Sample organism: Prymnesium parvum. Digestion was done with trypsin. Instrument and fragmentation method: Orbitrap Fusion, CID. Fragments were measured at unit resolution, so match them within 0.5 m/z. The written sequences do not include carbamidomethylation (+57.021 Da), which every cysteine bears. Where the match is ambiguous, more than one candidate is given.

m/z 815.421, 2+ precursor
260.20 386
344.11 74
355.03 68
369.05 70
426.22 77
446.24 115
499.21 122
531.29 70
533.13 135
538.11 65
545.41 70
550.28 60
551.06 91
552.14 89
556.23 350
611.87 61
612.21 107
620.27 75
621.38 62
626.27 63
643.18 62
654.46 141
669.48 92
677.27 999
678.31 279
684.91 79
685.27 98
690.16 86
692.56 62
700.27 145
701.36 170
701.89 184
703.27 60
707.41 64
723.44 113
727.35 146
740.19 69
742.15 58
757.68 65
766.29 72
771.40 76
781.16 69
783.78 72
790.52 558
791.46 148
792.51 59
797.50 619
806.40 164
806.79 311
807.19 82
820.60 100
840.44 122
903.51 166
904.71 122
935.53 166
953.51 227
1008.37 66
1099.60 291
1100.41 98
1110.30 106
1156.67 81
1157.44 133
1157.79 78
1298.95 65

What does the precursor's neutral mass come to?
1628.827 Da, found by subtracting 1.00728 from the m/z and multiplying the difference by 2.

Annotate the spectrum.
y7 = 677.27; y8 = 790.52; precursor-H2O 2+ = 806.79; y11 = 1099.60; y7 M+1 = 678.31; b10 = 953.51; y15 2+ = 701.36; y9 = 903.51; b10-H2O = 935.53; y8 M+1 = 791.46; b8 = 727.35; y5 = 533.13; b9 = 840.44; y9 M+1 = 904.71; y4 = 446.24; y11 M+1 = 1100.41; y12 = 1156.67; y6 = 620.27; b4-H2O = 369.05; b6 = 531.29; y11 2+ = 550.28

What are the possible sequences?
1. EVASSGPVLIGSSNQGK [firm]

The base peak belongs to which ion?
The signal at m/z 677.27 corresponds to y7, namely the last 7 residues (GSSNQGK), charge 1+.